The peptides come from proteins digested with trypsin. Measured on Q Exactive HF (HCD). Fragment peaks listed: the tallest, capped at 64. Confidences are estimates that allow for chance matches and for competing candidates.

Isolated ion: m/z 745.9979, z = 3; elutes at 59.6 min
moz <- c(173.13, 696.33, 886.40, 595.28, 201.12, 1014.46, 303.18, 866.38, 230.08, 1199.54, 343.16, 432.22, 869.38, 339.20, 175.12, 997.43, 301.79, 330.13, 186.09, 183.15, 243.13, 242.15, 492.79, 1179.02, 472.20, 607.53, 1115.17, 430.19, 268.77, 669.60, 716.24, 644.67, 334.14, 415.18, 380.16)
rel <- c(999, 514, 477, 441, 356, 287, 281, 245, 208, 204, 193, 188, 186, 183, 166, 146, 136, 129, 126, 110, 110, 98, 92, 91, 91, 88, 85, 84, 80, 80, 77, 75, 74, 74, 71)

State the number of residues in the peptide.
18 amino acid residues.

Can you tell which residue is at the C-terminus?
Arginine, i.e. R.

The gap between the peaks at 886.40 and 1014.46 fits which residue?
A residue mass of 128.06, that of glutamine (Q), matches the observed gap of 128.06.

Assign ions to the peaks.
y(1)	175.12
y(2)	303.18
y(3)	432.22
y(4)	595.28
y(5)	696.33
y(6)	886.40
y(7)	1014.46
y(9)	1199.54
b(2)	201.12
b(4)	430.19
y(6)-NH3	869.38
y(7)-NH3	997.43
a(2)	173.13
internal GQ	186.09
internal ND	230.08
internal LE	243.13
internal NDL	343.16
internal NDLE	472.20

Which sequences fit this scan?
TVNDLEDSYGQQW(kyn)TYEQR (confidence 0.90)

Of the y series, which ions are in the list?
y1, y2, y3, y4, y5, y6, y7 and y9.

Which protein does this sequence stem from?
Sodium/potassium-transporting ATPase subunit alpha-3 (Atp1a3, Q6PIC6, Mus musculus), residues 884 to 901; the same sequence is also encoded elsewhere (other genes: 1).

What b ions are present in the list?
b2 and b4.